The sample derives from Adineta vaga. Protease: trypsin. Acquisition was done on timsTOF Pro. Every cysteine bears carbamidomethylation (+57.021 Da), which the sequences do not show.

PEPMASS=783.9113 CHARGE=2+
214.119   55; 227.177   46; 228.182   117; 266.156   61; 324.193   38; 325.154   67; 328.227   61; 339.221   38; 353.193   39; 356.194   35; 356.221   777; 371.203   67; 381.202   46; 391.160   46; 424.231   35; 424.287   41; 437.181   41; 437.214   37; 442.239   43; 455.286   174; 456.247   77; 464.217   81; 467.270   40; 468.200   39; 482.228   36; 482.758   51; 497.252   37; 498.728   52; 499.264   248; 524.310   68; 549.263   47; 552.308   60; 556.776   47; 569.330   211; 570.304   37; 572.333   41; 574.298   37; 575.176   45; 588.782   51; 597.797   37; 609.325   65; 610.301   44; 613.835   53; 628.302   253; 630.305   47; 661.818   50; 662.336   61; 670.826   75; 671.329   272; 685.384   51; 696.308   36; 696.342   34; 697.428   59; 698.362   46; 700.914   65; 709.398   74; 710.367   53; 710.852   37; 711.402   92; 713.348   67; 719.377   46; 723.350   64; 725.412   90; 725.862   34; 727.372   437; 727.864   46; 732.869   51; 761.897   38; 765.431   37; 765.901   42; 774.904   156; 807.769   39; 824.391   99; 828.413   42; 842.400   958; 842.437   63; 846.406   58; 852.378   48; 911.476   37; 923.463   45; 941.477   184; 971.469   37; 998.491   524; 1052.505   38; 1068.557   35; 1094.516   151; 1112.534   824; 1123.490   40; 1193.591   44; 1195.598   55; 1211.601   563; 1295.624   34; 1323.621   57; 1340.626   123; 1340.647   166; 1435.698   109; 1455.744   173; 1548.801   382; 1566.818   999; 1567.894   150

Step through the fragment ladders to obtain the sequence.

The uncharged mass of the precursor at m/z 783.9113 (2+) is 1565.808 Da.

Reading from the C-terminal end, the y series starts at water plus a proton (19.018):
y 371.203: +352.185 = an unread stretch
y 442.239: +71.036 = A
y 499.264: +57.025 = G
y 628.302: +129.038 = E
y 727.372: +99.070 = V
y 842.400: +115.028 = D
y 941.477: +99.077 = V
y 998.491: +57.014 = G
y 1112.534: +114.043 = N
y 1211.601: +99.067 = V
y 1340.647: +129.046 = E
Whole peptide (MH+) minus the last y ion: 226.17 = a gap consistent with L/I + L/I

Series: b; read from: N-terminus; start: a proton (1.007):
b2 227.177: +226.170 = a gap consistent with L/I + L/I
b3 356.221: +129.044 = E
b4 455.286: +99.065 = V
b5 569.330: +114.044 = N
b 725.412: +156.082 = a gap that may be R, or G + V (this step gives no order)
b 1068.557: +343.145 = an unread stretch

These steps get as far as {226.170}EVNGVDVEGA{352.185}, leaving the gaps open.

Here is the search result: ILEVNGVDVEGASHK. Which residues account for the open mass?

226.170 Da is IL, whose residues add up to 226.168.
352.185 Da is SHK, whose residues add up to 352.186.
Peptide mass: 1565.805 Da (calculated).

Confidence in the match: 99%
Interpreted peaks: 214.119 = internal-VN, 227.177 = b(2), 328.227 = a(3), 353.193 = y(3)-H2O, 356.221 = b(3), 371.203 = y(3), 424.231 = y(4)-H2O, 442.239 = y(4), 455.286 = b(4), 456.247 = internal-LEVN, 482.228 = y(5)-NH3, 499.264 = y(5), 552.308 = b(5)-NH3, 556.776 = y(11)^2, 569.330 = b(5), 597.797 = y(12)-NH3^2, 609.325 = b(6)-NH3, 610.301 = y(6)-H2O, 628.302 = y(6), 661.818 = y(13)-H2O^2, 670.826 = y(13)^2, 697.428 = a(7), 710.852 = b(14)^2, 725.412 = b(7), 727.372 = y(7), 774.904 = precursor-H2O^2, 824.391 = y(8)-H2O, 842.400 = y(8), 923.463 = y(9)-H2O, 941.477 = y(9), 998.491 = y(10), 1068.557 = b(10), 1094.516 = y(11)-H2O, 1112.534 = y(11), 1193.591 = y(12)-H2O, 1211.601 = y(12), 1323.621 = y(13)-NH3, 1340.647 = y(13), 1435.698 = y(14)-H2O, 1566.818 = precursor